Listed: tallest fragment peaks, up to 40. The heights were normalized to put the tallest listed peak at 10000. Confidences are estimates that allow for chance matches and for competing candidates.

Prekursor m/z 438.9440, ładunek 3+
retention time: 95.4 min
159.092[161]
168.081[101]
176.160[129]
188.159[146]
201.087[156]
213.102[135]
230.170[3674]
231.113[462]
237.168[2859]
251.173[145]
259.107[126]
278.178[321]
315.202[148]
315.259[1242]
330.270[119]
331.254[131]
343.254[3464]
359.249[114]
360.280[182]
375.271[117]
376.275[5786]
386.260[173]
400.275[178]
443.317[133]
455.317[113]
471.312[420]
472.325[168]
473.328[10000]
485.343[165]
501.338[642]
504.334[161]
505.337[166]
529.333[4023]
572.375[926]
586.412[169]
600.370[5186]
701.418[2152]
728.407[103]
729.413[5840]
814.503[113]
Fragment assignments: y2 at 473.328; b4 at 729.413; y1 at 376.275; b3 at 600.370; b2 at 529.333; cleaved tag at 230.170; b1 at 343.254; y2^2 at 237.168; a4 at 701.418; a1 at 315.259; a3 at 572.375; a2 at 501.338; y3 at 586.412; imm. W at 159.092; internal-AE at 201.087; y1-17 at 359.249; y2-18 at 455.317
Peptide matches:
* (+229.16)-LWAELPK(+229.16) | 99%
Mods: a TMT 6/10/11-plex tag on the N-terminus and a TMT 6/10/11-plex tag on K7
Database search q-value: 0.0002
Source protein: Titin (sls, Q9I7U4)
Species: Drosophila melanogaster
Order taken from the database: none

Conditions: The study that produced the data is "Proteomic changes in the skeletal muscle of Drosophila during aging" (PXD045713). Organism of origin: Drosophila melanogaster. Sample details: run type: fraction series; strain: w1118; material: thorax (skeletal muscle), male; mixed conditions: age 1 week and 8 weeks; fraction: 9. Protease: trypsin. These are HCD spectra acquired on Orbitrap Fusion.